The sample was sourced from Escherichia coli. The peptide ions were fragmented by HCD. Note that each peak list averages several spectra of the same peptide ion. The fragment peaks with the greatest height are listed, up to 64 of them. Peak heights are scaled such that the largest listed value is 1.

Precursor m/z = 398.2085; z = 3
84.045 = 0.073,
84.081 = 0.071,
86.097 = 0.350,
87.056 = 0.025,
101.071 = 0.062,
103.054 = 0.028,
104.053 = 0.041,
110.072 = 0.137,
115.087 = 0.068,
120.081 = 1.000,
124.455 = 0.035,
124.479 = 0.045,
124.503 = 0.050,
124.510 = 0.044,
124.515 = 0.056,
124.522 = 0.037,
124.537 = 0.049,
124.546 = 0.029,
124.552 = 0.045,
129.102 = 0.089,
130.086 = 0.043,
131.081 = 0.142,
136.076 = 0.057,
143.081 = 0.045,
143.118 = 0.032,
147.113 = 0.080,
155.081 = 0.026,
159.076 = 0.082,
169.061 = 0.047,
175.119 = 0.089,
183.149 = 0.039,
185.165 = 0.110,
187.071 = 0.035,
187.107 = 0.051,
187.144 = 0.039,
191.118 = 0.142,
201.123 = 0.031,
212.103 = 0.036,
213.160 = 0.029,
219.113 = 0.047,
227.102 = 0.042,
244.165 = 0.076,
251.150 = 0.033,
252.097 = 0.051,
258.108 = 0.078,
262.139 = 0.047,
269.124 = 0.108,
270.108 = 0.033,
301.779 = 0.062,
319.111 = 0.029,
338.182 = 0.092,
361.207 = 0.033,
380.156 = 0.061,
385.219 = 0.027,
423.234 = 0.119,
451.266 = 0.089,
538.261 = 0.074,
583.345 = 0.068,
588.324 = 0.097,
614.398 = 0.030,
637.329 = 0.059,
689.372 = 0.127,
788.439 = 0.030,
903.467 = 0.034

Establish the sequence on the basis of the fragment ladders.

The precursor's neutral mass is 1191.604 Da, given m/z 398.2085 and charge 3+.

The y ions, taken from the C-terminus, build up from water plus a proton (19.018):
y1 175.119: +156.101 = R
y2 338.182: +163.063 = Y
y3 451.266: +113.084 = L/I
y4 588.324: +137.058 = H
y5 689.372: +101.048 = T
y6 788.439: +99.067 = V
y7 903.467: +115.028 = D
Subtracting the last y ion from MH+: 289.14 = an unread stretch

Reading, N- to C-terminus: <289.14>DVTHLYR (unresolved stretches are given as masses). Mass does not tell L from I, so L stands for either.

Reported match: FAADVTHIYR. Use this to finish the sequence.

289.14 Da is FAA, whose residues add up to 289.143.
The whole peptide comes to 1191.604 Da, against 1191.604 measured.

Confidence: secure, 99%
Fragment assignments:
immonium L/I: 86.097
immonium H: 110.072
AA-CO internal: 115.087
immonium F: 120.081
immonium Y: 136.076
AA internal: 143.081
AD-CO internal: 159.076
y1: 175.119
AD internal: 187.071
a2: 191.118
VT internal: 201.123
b2: 219.113
HI internal: 251.150
AAD internal: 258.108
y2: 338.182
y3: 451.266
y4: 588.324
y5: 689.372
y6: 788.439
y7: 903.467